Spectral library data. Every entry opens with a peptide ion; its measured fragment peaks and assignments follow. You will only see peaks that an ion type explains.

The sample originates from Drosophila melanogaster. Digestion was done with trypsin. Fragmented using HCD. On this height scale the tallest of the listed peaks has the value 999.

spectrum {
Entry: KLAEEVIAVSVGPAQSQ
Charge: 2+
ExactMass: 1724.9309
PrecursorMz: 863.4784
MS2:
- 101.07 = 225 "immonium Q"
- 147.08 = 222 "y(1)"
- 234.11 = 335 "y(2)"
- 344.16 = 177 "y(3)-H2O"
- 362.17 = 224 "y(3)"
- 530.26 = 425 "y(5)"
- 587.28 = 999 "y(6)"
- 670.38 = 340 "b(6)"
- 773.38 = 305 "y(8)"
- 783.46 = 430 "b(7)"
- 854.50 = 395 "b(8)"
- 953.57 = 674 "b(9)"
- 1040.59 = 187 "b(10)"
- 1139.67 = 158 "b(11)"
- 1196.69 = 230 "b(12)"
}
Est. probability: 0.99

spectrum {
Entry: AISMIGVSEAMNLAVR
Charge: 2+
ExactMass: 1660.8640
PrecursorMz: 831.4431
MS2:
- 104.05 = 38 "immonium M"
- 157.13 = 120 "a(2)"
- 175.12 = 92 "y(1)"
- 185.13 = 131 "b(2)"
- 191.09 = 42 "SM-CO internal"
- 201.12 = 26 "IS internal"
- 219.08 = 88 "SM internal"
- 228.14 = 22 "NL internal"
- 254.15 = 213 "b(3)-H2O"
- 272.16 = 234 "b(3)"
- 274.19 = 32 "y(2)"
- 314.15 = 33 "ISM-H2O internal"
- 332.17 = 85 "ISM internal"
- 345.23 = 50 "y(3)"
- 375.21 = 43 "a(4)"
- 385.19 = 205 "b(4)-H2O"
- 389.19 = 25 "SMIG internal"
- 403.20 = 149 "b(4)"
- 458.31 = 26 "y(4)"
- 488.29 = 31 "a(5)"
- 516.29 = 27 "b(5)"
- 572.35 = 56 "y(5)"
- 703.40 = 89 "y(6)"
- 774.43 = 158 "y(7)"
- 903.48 = 144 "y(8)"
- 972.50 = 23 "y(9)-H2O"
- 990.51 = 688 "y(9)"
- 1089.58 = 187 "y(10)"
- 1128.59 = 36 "y(11)-H2O"
- 1129.58 = 26 "y(11)-NH3"
- 1146.60 = 999 "y(11)"
- 1259.68 = 233 "y(12)"
- 1390.73 = 25 "y(13)"
- 1477.76 = 71 "y(14)"
}
Est. probability: 0.99

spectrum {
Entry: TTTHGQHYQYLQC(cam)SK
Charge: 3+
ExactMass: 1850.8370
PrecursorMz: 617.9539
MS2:
- 101.07 = 191 "immonium Q"
- 110.07 = 597 "immonium H"
- 129.10 = 785 "y(1)-H2O"
- 130.09 = 795 "y(1)-NH3"
- 136.08 = 999 "immonium Y"
- 147.11 = 382 "y(1)"
- 175.11 = 586 "a(2)"
- 185.09 = 278 "b(2)-H2O"
- 195.09 = 112 "HG internal"
- 203.10 = 243 "b(2)"
- 211.12 = 115 "TH-CO internal"
- 234.15 = 366 "y(2)"
- 239.11 = 247 "TH internal"
- 286.14 = 119 "b(3)-H2O"
- 292.13 = 170 "YQ internal"
- 376.17 = 106 "y(3)-H2O"
- 382.18 = 137 "b(7) 2+"
- 394.18 = 441 "y(3)"
- 405.22 = 106 "QYL internal"
- 441.21 = 103 "b(4)"
- 505.21 = 153 "y(4)-NH3"
- 522.24 = 190 "y(4)"
- 527.74 = 178 "b(9) 2+"
- 609.27 = 210 "b(10) 2+"
- 626.29 = 201 "b(6)"
- 635.32 = 331 "y(5)"
- 735.36 = 158 "a(7)"
- 745.34 = 123 "b(7)-H2O"
- 763.35 = 333 "b(7)"
- 774.86 = 216 "y(12) 2+"
- 798.38 = 662 "y(6)"
- 825.38 = 116 "y(13) 2+"
- 909.42 = 276 "y(7)-NH3"
- 926.44 = 311 "y(7)"
- 1089.51 = 263 "y(8)"
}
Est. probability: 0.99

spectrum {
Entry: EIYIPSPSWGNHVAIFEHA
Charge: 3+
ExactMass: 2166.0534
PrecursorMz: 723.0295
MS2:
- 102.06 = 47 "a(1)"
- 110.07 = 292 "immonium H"
- 120.08 = 266 "immonium F"
- 136.08 = 999 "immonium Y"
- 157.10 = 114 "PS-CO internal"
- 159.09 = 140 "immonium W"
- 167.08 = 51 "PS-H2O internal"
- 171.11 = 88 "VA internal"
- 185.09 = 191 "PS internal"
- 209.10 = 55 "y(2)-H2O"
- 215.14 = 791 "a(2)"
- 225.12 = 136 "b(2)-H2O"
- 227.12 = 379 "y(2)"
- 243.14 = 558 "b(2)"
- 249.16 = 217 "IY-CO internal"
- 277.16 = 98 "IY internal"
- 356.16 = 62 "y(3)"
- 388.19 = 210 "b(3)-H2O"
- 406.20 = 350 "b(3)"
- 503.23 = 125 "y(4)"
- 687.35 = 166 "y(6)"
- 732.86 = 227 "y(13) 2+"
- 923.48 = 56 "y(8)"
- 1094.54 = 153 "y(10)"
- 1464.71 = 88 "y(13)"
}
Est. probability: 0.99

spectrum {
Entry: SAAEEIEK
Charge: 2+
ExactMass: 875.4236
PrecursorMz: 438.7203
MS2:
- 102.06 = 95 "immonium E"
- 129.10 = 999 "y(1)-H2O"
- 130.09 = 236 "y(1)-NH3"
- 131.08 = 846 "a(2)"
- 141.07 = 109 "b(2)-H2O"
- 147.11 = 343 "y(1)"
- 159.08 = 554 "b(2)"
- 230.11 = 64 "b(3)"
- 258.15 = 67 "y(2)-H2O"
- 276.16 = 130 "y(2)"
- 330.13 = 120 "AEE internal"
- 389.24 = 96 "y(3)"
- 518.28 = 126 "y(4)"
- 647.33 = 236 "y(5)"
- 718.37 = 676 "y(6)"
- 789.40 = 71 "y(7)"
}
Est. probability: 0.99